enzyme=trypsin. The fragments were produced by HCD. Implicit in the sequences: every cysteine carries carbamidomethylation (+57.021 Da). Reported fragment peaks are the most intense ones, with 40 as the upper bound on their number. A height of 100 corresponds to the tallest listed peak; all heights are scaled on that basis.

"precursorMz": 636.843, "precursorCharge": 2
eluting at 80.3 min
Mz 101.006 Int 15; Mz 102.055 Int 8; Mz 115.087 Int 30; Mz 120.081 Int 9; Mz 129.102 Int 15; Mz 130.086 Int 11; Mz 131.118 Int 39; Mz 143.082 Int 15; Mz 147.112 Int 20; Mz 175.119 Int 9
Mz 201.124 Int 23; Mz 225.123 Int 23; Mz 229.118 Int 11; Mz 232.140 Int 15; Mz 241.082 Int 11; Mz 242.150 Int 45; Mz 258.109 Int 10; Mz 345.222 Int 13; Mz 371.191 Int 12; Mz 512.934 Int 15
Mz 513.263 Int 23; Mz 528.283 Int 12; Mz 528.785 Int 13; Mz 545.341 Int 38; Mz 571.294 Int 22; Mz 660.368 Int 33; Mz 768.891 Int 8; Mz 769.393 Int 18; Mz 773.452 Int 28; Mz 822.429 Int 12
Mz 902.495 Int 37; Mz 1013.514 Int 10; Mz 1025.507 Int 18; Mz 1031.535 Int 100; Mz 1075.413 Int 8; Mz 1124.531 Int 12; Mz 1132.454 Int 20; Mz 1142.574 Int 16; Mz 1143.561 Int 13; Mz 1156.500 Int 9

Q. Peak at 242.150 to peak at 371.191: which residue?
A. With a residue mass of 129.043, glutamate (E) matches the gap of 129.041.

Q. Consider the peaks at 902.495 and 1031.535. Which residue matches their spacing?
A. For a gap of 129.040, the match is glutamate (E), with residue mass 129.043.

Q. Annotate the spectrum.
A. 175.119 is y1+; 232.140 is y2+; 345.222 is y3+; 545.341 is y5+; 660.368 is y6+; 773.452 is y7+; 902.495 is y8+; 1031.535 is y9+; 242.150 is b2+; 371.191 is b3+; 1142.574 is y10-NH3+; 571.294 is y10-H2O++; 225.123 is b2-NH3+; 201.124 is TV internal; 229.118 is LD internal; 258.109 is QE internal; 102.055 is imm(E)

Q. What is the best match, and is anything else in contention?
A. IQEELDTVIGR [secure, 99%]

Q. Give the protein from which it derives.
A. Cytochrome P450 1A1 (CYP1A1, P04798), residues 343 to 353.

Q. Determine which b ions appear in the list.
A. b2 and b3.

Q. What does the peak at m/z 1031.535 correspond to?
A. The peak at m/z 1031.535 belongs to y9+, i.e. the last 9 residues (EELDTVIGR), charge 1+.